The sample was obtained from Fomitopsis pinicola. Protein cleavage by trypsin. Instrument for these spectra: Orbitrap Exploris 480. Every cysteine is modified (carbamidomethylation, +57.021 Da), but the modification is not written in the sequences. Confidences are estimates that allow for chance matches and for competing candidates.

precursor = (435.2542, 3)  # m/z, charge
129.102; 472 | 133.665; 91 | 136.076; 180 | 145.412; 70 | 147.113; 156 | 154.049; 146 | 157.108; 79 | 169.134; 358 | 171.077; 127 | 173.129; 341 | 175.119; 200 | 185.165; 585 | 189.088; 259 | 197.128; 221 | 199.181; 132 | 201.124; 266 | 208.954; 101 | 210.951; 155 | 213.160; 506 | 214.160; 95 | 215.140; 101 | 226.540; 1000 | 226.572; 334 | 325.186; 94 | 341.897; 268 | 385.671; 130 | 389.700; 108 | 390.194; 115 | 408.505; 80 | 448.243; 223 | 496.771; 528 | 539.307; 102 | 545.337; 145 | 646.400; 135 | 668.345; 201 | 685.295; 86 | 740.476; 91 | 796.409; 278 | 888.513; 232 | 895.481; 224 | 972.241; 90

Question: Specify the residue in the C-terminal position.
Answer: The residue is arginine (R).

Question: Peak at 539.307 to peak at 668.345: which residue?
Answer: Observed 129.038, residue mass 129.043, matched to glutamate (E).

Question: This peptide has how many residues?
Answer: 11 amino acid residues.

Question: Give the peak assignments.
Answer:
- y1-H2O, 157.108
- y1, 175.119
- a2, 185.165
- b2, 213.160
- internal PVQ, 325.186
- y6-H2O^2+, 389.700
- y6-NH3^2+, 390.194
- y7^2+, 448.243
- y8^2+, 496.771
- y4, 539.307
- y5, 668.345
- y6, 796.409
- y7, 895.481

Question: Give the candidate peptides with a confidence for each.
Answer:
1. VLVPVQEHINR - near certain, 99%

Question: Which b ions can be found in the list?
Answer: b2.

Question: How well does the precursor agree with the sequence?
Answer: Calc. m/z 435.2542, error 0.0 ppm.

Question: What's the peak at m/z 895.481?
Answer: The signal at m/z 895.481 corresponds to y7, namely the last 7 residues (VQEHINR), charge 1+.

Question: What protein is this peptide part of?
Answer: Isocitrate lyase (FOMPIDRAFT_1024615, S8E0X9, Fomitopsis schrenkii), residues 210 to 220.